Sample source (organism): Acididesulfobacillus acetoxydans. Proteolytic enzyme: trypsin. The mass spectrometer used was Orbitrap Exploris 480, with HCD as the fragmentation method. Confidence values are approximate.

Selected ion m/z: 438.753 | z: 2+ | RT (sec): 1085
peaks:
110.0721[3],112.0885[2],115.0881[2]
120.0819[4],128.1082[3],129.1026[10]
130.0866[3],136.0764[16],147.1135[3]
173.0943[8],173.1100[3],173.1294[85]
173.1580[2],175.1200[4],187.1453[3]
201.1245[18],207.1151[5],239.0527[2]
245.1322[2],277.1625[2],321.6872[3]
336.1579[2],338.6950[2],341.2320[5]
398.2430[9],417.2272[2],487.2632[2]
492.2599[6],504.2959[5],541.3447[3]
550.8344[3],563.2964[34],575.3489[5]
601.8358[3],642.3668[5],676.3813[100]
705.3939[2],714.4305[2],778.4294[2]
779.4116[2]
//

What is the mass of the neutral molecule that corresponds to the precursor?
Applying (m/z − 1.00728) × 2 yields 875.491 Da.

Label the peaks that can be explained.
y2 +PG 173.0943 | y3 +Y 336.1579 | y4 +R 492.2599 | y5 +A 563.2964 | y6 +L 676.3813 | y6++ 338.6950 | b2 +SI 201.1245 | b5 +LAR 541.3447 | a2 173.1294 | int. LAR 341.2320 | int. RYP 417.2272 | int. LARY 504.2959 | Imm-R-NH3 112.0885 | Imm-Y 136.0764

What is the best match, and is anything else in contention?
SILARYPG
Assignment confidence: 99%

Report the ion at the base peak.
Peak at m/z 676.3813, assigned y6: the last 6 residues (LARYPG), charge 1+.

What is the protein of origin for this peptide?
HAD hydrolase, IA, variant 1 (DEACI_1096, A0A8S0VW71), residues 202 to 209.